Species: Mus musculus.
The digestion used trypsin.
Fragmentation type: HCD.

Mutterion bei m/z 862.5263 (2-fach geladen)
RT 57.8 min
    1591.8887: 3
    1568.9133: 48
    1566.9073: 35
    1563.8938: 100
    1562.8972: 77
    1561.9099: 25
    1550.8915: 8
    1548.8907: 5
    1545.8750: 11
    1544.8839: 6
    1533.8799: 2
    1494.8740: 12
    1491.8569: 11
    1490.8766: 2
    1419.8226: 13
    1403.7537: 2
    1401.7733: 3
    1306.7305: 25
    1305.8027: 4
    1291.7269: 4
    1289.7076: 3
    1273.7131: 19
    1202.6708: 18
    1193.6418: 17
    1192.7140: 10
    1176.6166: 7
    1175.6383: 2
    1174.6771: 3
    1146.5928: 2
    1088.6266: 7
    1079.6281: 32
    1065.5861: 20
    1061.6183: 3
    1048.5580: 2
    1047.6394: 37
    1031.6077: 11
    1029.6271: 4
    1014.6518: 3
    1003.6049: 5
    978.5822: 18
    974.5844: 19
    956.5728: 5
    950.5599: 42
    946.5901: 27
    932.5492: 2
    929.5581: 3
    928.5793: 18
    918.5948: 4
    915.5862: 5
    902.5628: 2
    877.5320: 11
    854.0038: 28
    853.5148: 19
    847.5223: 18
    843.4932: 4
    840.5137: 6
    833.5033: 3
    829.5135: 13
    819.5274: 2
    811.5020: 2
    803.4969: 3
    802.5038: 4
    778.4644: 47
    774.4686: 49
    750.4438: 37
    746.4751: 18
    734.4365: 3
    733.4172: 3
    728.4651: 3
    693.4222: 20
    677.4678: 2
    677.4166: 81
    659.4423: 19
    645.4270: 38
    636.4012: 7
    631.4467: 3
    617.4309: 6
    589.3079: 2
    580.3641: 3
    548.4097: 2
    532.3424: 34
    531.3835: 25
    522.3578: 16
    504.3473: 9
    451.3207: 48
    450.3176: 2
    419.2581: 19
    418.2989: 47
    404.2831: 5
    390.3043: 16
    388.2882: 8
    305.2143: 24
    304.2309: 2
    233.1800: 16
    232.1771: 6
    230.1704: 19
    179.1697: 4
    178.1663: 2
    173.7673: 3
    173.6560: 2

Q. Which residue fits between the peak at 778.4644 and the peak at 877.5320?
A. A difference of 99.0676 is observed; it matches valine (V), residue mass 99.0684.

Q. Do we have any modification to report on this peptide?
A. Modified: yes (a TMTpro tag on the N-terminus and a TMTpro tag on K10).

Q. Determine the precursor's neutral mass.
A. 1723.038 Da; that is (m/z − 1.00728) times 2.

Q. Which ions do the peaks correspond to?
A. 451.3207 -> y1 +K(+304.21) | 580.3641 -> y2 +E | 677.4166 -> y3 +P | 778.4644 -> y4 +T | 877.5320 -> y5 +V | 978.5822 -> y6 +T | 1079.6281 -> y7 +T | 1192.7140 -> y8 +I | 1305.8027 -> y9 +L | 419.2581 -> b1 +(+304.21)-N | 532.3424 -> b2 +L | 645.4270 -> b3 +I | 746.4751 -> b4 +T | 847.5223 -> b5 +T | 946.5901 -> b6 +V | 1047.6394 -> b7 +T | 1061.6183 -> y7-H2O | 728.4651 -> b4-H2O | 829.5135 -> b5-H2O | 928.5793 -> b6-H2O | 929.5581 -> b6-NH3 | 1029.6271 -> b7-H2O | 504.3473 -> a2 | 617.4309 -> a3 | 819.5274 -> a5 | 918.5948 -> a6 | 853.5148 -> precursor-H2O++ | 305.2143 -> intact tag

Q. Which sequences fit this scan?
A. (+304.21)-NLITTVTPEK(+304.21)
Match probability: 0.99

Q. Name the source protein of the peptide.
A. Band 4.1-like protein 3 (Epb41l3, Q9WV92), residues 489 to 498; it is shared, with other genes numbering 1.

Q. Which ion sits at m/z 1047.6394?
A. The annotation at m/z 1047.6394 is b7, which stands for the first 7 residues (NLITTVT), charge 1+.

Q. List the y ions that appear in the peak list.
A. y1, y2, y3, y4, y5, y6, y7, y8 and y9.

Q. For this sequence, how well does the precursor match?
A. The expected m/z is 862.5261, making the error +0.2 ppm.